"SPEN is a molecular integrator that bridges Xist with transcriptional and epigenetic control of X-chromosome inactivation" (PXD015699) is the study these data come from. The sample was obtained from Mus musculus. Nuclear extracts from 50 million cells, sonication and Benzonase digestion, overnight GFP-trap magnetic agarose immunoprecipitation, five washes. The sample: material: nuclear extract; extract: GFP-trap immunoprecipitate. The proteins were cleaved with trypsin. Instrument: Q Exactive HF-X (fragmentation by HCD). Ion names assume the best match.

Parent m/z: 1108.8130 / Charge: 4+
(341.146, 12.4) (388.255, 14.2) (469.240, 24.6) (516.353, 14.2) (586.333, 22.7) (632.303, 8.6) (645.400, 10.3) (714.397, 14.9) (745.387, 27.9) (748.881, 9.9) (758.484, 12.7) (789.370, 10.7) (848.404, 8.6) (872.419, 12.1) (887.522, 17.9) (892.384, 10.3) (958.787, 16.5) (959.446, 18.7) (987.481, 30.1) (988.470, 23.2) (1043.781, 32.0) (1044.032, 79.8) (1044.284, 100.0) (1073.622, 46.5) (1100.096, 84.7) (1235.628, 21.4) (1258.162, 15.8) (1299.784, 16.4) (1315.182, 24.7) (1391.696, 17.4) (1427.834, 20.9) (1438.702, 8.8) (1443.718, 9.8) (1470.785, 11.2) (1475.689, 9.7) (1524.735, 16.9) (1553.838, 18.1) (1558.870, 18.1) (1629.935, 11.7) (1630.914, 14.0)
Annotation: 388.26 y_3 +IQK, 516.35 y_4 +K, 645.40 y_5 +E, 758.48 y_6 +I, 887.52 y_7 +E, 1073.62 y_9 +SV, 1299.78 y_11 +LL, 1427.83 y_12 +Q, 1558.87 y_13 +M, 1629.94 y_14 +A, 1100.10 y_19++, 1315.18 y_23++, 1043.78 y_36++++, 892.38 b_7, 1475.69 b_12, 958.79 b_25+++, 341.15 int PEN, 469.24 int PENK, 632.30 int PENKY, 745.39 int PENKYL, 1044.03 y_36++++ isotope, 1044.28 y_36++++ 2nd isotope
Interpretation: MEPENKYLPELMAEKDSLDPSFTHAMQLLSVEIEKIQK
Confidence in the match: probable
Formula: C196H315N47O63S3
Cleavages seen: 15 of 37
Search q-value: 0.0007
Source protein: KH domain-containing, RNA-binding, signal transduction-associated protein 1 (Khdrbs1, Q60749)
Measured neutral mass: 4431.223 Da